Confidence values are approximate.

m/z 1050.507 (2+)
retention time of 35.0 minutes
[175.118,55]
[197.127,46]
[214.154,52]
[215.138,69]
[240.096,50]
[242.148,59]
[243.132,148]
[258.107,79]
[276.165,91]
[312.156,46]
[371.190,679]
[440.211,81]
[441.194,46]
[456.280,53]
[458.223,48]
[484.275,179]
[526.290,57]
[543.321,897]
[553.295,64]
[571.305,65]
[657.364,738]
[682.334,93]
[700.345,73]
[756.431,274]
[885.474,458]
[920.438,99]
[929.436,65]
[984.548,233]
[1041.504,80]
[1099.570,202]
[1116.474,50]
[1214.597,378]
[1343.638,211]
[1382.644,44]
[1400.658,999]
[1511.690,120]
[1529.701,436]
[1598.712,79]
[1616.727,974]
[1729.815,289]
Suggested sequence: LEQLSEGEDDVEVNPGLTR (prob. 99%)
PTMs: none
Monoisotopic mass: 2099.0019 Da
Intensity explained: 98%
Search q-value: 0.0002
Order taken from the database: L1-E2, P15-L17
Annotation: 175.118 is y1; 276.165 is y2; 543.321 is y5; 657.364 is y6; 756.431 is y7; 885.474 is y8; 984.548 is y9; 1099.570 is y10; 1214.597 is y11; 1343.638 is y12; 1400.658 is y13; 1529.701 is y14; 1616.727 is y15; 1729.815 is y16; 929.436 is y17++; 243.132 is b2; 371.190 is b3; 484.275 is b4; 571.305 is b5; 700.345 is b6; 526.290 is y5-NH3; 1382.644 is y13-H2O; 1511.690 is y14-H2O; 1598.712 is y15-H2O; 920.438 is y17-H2O++; 553.295 is b5-H2O; 682.334 is b6-H2O; 215.138 is a2; 456.280 is a4; 1041.504 is prec-H2O++; 214.154 is internal-QL-CO; 240.096 is internal-EQ-H2O; 242.148 is internal-QL; 258.107 is internal-EQ; 440.211 is internal-EVNP; 458.223 is internal-EQLS

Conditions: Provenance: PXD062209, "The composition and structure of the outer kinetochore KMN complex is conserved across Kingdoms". Taxon: Arabidopsis thaliana. Sample details: material: cell suspension culture; extract: GSrhino affinity purification, on-bead digest. The protein sample was treated with trypsin for digestion. Instrument used: Q Exactive.